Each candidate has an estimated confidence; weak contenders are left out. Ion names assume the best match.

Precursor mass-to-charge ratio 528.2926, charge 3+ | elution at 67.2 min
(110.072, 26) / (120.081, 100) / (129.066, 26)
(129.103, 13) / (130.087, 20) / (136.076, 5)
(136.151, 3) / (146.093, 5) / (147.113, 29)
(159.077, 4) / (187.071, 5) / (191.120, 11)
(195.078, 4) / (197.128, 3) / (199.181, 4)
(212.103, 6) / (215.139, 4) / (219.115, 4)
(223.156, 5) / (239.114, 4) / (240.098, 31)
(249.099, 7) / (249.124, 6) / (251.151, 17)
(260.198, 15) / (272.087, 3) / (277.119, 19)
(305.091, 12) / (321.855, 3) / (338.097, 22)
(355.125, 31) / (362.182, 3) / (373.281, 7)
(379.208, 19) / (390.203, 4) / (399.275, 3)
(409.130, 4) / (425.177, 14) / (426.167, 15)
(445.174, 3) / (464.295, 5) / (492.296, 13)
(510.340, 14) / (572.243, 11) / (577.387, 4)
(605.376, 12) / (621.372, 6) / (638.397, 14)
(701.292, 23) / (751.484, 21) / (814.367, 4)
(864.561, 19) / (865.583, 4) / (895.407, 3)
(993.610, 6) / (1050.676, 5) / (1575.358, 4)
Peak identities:
147.113: y1 +K
260.198: y2 +I
373.281: y3 +L
510.340: y4 +H
638.397: y5 +Q
751.484: y6 +L
864.561: y7 +L
993.610: y8 +E
129.103: y1-H2O
130.087: y1-NH3
621.372: y5-NH3
239.114: b2-H2O
240.098: b2-NH3
355.125: b3-NH3
425.177: b4-H2O
426.167: b4-NH3
572.243: b5-H2O
701.292: b6-H2O
814.367: b7-H2O
159.077: DA-CO internal
187.071: DA internal
191.120: AF-CO internal
219.115: AF internal
223.156: HL-CO internal
249.124: FE-CO internal
251.151: HL internal
277.119: FE internal
379.208: LQH internal
390.203: FEL internal
492.296: LLQH internal
110.072: imm(H)
120.081: imm(F)
Plausible peptides: {"QQDAFELLQHLIK": "99%"}
Precursor error: +2.8 ppm
Explained intensity: 77%

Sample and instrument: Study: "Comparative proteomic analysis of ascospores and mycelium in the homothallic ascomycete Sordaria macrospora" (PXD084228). The sample originates from Sordaria macrospora. Recorded for this sample: genotype: wild type; medium: SWG medium. The digestion used trypsin. The fragmentation method was HCD, and the measurements were made on Q Exactive HF.